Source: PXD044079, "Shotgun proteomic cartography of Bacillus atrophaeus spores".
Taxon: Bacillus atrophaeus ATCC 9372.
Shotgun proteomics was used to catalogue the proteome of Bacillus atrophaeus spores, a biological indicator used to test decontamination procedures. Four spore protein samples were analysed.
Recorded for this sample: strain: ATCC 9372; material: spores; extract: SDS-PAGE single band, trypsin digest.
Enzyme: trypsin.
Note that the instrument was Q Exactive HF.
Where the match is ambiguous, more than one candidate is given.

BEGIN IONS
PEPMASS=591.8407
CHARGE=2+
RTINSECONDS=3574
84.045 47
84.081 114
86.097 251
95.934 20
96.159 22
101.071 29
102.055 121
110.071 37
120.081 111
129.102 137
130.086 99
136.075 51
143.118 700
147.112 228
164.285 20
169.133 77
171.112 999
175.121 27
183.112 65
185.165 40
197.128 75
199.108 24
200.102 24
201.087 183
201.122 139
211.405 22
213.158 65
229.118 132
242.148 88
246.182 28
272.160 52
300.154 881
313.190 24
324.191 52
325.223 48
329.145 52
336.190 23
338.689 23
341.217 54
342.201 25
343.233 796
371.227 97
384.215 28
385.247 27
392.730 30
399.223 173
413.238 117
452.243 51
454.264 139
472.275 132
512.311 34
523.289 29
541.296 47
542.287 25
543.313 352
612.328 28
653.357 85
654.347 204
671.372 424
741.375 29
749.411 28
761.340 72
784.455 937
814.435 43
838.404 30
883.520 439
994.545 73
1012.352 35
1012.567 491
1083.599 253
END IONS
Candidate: VAEVLQAEPVK, probability 99%
Modified residues: none
Formula: C53H91N13O17
Monoisotopic mass: 1181.6656 Da
Bonds covered: 10 of 10
Protein: Methionine--tRNA ligase (metG, A0ABM5M3D2)
Species: Bacillus atrophaeus
Measured neutral mass: 1181.667 Da
Order not shown by the fragments: none
Annotated peaks:
m/z 171.11: b2
m/z 784.46: y7
m/z 300.15: b3
m/z 343.23: y3
m/z 143.12: a2
m/z 1012.57: y9
m/z 883.52: y8
m/z 671.37: y6
m/z 543.31: y5
m/z 1083.60: y10
m/z 86.10: Imm-L/I
m/z 147.11: y1
m/z 654.35: y6-NH3
m/z 201.09: AE internal
m/z 399.22: b4
m/z 201.12: EV-CO internal
m/z 454.26: y4-H2O
m/z 129.10: y1-H2O
m/z 229.12: EV internal
m/z 472.28: y4
m/z 102.06: Imm-E
m/z 413.24: AEVL internal
m/z 84.08: Imm-K-NH3
m/z 130.09: y1-NH3
m/z 371.23: a4
m/z 242.15: LQ internal
m/z 653.36: y6-H2O
m/z 169.13: PV-CO internal
m/z 197.13: PV internal
m/z 994.55: y9-H2O
m/z 213.16: VL internal
m/z 341.22: VLQ internal
m/z 272.16: y5++
m/z 329.15: QAE internal
m/z 324.19: EVL-H2O internal
m/z 325.22: y3-H2O
m/z 84.05: Imm-E-H2O
m/z 185.17: VL-CO internal
m/z 512.31: b5
m/z 392.73: y7++
m/z 101.07: Imm-Q
m/z 246.18: y2
m/z 384.22: y7-NH3++
m/z 342.20: EVL internal
m/z 200.10: QA internal
m/z 336.19: y6++